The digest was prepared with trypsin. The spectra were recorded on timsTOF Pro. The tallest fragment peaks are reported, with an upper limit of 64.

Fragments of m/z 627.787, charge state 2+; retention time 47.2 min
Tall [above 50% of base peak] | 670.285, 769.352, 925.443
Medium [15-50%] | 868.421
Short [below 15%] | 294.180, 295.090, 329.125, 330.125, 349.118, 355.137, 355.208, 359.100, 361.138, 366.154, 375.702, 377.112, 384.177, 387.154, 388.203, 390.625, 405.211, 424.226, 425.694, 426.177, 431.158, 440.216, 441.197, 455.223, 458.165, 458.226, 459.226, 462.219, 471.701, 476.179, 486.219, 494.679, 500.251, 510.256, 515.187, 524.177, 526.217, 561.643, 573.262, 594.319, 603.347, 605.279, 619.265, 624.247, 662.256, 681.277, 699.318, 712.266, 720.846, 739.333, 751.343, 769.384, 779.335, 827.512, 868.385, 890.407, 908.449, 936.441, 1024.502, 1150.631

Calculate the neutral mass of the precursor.
Evaluating 2 × (m/z − 1.00728) gives 1253.559 Da.

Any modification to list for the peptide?
Yes, the following: carbamidomethylation on C7.

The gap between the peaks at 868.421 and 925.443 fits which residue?
The spacing comes out at 57.022. That corresponds to glycine (G), residue mass 57.021.

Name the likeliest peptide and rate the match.
DDVGVVC(cam)SEFK, near certain

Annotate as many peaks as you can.
y8 (925.44); y6 (769.35); y5 (670.29); y7 (868.42); y9 (1024.50); y4 (510.26); b5 (486.22); y3-18 (405.21); y2 (294.18); b3 (330.13); internal-VC(cam)SE (476.18); internal-C(cam)SE (377.11); b4 (387.15); y6-18 (751.34); internal-C(cam)SEF (524.18); internal-C(cam)SE-18 (359.10); a5 (458.23); precursor-17^2+ (619.27)

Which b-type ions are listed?
b3, b4 and b5.